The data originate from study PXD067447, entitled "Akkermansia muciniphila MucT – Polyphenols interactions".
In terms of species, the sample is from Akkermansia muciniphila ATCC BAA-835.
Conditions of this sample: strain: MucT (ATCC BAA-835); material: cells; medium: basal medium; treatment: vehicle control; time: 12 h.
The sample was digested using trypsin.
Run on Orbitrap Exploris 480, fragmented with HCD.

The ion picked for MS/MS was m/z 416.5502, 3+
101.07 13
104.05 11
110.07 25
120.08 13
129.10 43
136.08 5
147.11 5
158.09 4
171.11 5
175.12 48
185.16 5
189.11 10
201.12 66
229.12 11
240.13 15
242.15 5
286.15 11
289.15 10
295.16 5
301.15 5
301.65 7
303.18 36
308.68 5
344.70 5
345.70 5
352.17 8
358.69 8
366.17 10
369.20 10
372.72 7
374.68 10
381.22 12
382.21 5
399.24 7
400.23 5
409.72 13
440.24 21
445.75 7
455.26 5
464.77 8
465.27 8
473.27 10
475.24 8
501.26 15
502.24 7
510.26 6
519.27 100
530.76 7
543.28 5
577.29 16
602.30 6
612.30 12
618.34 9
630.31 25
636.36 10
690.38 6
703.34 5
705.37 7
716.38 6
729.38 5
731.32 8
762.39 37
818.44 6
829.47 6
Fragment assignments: imm(Q) 101.07 | y1-NH3+ 158.09 | y1+ 175.12 | a2+ 201.12 | b2+ 229.12 | LQ internal 242.15 | y2-NH3+ 286.15 | y2+ 303.18 | y3-NH3+ 399.24 | y8++ 445.75 | y9-H2O++ 501.26 | y4-NH3+ 502.24 | y9++ 510.26 | y4+ 519.27 | b5+ 543.28 | b6-H2O+ 612.30 | y5+ 618.34 | b6+ 630.31 | y6+ 705.37 | b7+ 729.38 | y7+ 762.39
Peptide call: DLEKGSVCLQR
ID confidence: highly likely
Not ruled out: nothing close
Modifications: none
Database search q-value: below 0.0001
From protein: Proline--tRNA ligase (proS, B2UL92)
Taxon: Akkermansia muciniphila
Residues the ladder does not order: D1-L2, C8-L9
Probable co-eluting peptide: KHDHVVLVPTMGALHAGHR, 5+, precursor 415.83. Ions: y3+ 369.20 | y4+ 440.24 | y5+ 577.29 | y6+ 690.38 | b6+ 716.38 | y8+ 818.44 | b7+ 829.47